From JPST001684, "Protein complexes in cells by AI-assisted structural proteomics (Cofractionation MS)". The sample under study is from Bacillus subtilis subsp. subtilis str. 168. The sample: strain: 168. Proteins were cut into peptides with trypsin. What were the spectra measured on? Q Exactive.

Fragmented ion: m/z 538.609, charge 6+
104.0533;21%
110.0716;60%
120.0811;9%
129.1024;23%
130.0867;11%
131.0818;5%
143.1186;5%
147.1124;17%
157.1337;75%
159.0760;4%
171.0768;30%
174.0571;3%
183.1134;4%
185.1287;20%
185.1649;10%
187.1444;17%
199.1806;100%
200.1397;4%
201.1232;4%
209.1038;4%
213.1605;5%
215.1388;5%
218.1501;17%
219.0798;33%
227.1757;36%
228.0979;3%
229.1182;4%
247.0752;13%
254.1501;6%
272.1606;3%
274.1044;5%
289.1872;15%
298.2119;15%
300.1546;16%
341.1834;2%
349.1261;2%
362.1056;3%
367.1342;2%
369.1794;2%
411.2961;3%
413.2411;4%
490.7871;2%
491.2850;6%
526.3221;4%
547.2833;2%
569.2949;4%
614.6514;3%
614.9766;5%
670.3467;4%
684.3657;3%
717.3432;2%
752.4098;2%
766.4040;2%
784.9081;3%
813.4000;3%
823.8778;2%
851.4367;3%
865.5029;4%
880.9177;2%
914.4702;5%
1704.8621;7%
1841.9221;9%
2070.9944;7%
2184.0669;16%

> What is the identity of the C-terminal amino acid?
Lysine, K.

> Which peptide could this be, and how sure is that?
LIAIDMDGTLLNDHHEVTEEVRDALHAAK [near certain]

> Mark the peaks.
{"104.0533": "immonium M", "110.0716": "immonium H", "129.1024": "y1-H2O", "130.0867": "y1-NH3", "131.0818": "int(GT-CO)", "147.1124": "y1", "157.1337": "int(IA-CO)", "159.0760": "int(GT)", "185.1287": "int(IA)", "187.1444": "int(TL-CO)", "199.1806": "a2", "200.1397": "y2-H2O", "201.1232": "y2-NH3", "209.1038": "int(HA)", "215.1388": "int(TL)", "218.1501": "y2", "219.0798": "int(DM-CO)", "227.1757": "b2", "229.1182": "int(ID)", "247.0752": "int(DM)", "272.1606": "y3-NH3", "274.1044": "int(DGT)", "289.1872": "y3", "298.2119": "b3", "300.1546": "int(AID)", "367.1342": "int(NDH)", "411.2961": "b4", "413.2411": "int(IAID)", "490.7871": "y9(2+)", "526.3221": "b5", "614.6514": "y16(3+)", "670.3467": "y12(2+)", "1704.8621": "y15", "1841.9221": "y16", "2070.9944": "y18", "2184.0669": "y19"}

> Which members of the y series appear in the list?
y1, y2, y3, y9, y12, y15, y16, y18 and y19.

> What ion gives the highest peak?
m/z 199.1806 corresponds to a2, i.e. the first 2 residues (LI), charge 1+, minus CO.

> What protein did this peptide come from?
Putative phosphatase YxeH (yxeH, P54947), residues 4 to 32.